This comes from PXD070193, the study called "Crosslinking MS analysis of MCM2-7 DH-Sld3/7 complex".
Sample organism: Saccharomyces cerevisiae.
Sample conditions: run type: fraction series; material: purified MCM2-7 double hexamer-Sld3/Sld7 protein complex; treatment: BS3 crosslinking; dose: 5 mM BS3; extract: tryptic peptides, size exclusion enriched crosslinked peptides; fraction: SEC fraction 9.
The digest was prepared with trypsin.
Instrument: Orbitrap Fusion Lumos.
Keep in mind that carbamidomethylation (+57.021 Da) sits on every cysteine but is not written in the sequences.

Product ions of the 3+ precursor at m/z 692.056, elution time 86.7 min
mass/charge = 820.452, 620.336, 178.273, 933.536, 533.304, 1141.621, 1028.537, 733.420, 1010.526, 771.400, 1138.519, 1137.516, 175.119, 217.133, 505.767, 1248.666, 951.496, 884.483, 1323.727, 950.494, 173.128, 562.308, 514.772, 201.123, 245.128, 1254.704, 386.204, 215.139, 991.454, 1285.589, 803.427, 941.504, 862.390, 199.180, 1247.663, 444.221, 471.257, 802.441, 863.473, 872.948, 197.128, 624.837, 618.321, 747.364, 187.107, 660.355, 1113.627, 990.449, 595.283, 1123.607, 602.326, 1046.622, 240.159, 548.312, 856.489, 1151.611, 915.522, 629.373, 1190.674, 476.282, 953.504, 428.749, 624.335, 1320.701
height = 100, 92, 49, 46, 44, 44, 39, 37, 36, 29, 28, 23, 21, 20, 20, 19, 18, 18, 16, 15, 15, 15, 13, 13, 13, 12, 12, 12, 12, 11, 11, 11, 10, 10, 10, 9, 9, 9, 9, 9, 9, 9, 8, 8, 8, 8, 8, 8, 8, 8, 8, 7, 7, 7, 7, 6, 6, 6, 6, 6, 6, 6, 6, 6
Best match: DIRSEK(ac)IGSLLSISGTVTR, 0.90
Calculated monoisotopic mass: 2073.1430 Da | Share of listed intensity explained: 63% | Cleavages seen: 11 of 18 | Source protein: DNA replication licensing factor MCM6 (MCM6, P53091) | Precursor neutral mass: 2073.146 Da | Residues the ladder does not order: D1-K6, T16-T18
Ion assignments: [(175.119, "y1+"), (201.123, "a2+"), (386.204, "b6++"), (471.257, "b8++"), (476.282, "y4+"), (505.767, "b9-H2O++"), (514.772, "b9++"), (533.304, "y5+"), (562.308, "b10-H2O++"), (602.326, "y6-H2O+"), (620.336, "y6+"), (733.420, "y7+"), (771.400, "b6+"), (802.441, "y8-H2O+"), (803.427, "y8-NH3+"), (820.452, "y8+"), (856.489, "a7+"), (884.483, "b7+"), (915.522, "y9-H2O+"), (933.536, "y9+"), (941.504, "b8+"), (1010.526, "b9-H2O+"), (1028.537, "b9+"), (1046.622, "y10+"), (1113.627, "a10+"), (1123.607, "b10-H2O+"), (1141.621, "b10+"), (1190.674, "y12+"), (1254.704, "b11+"), (1323.727, "b12-H2O+")]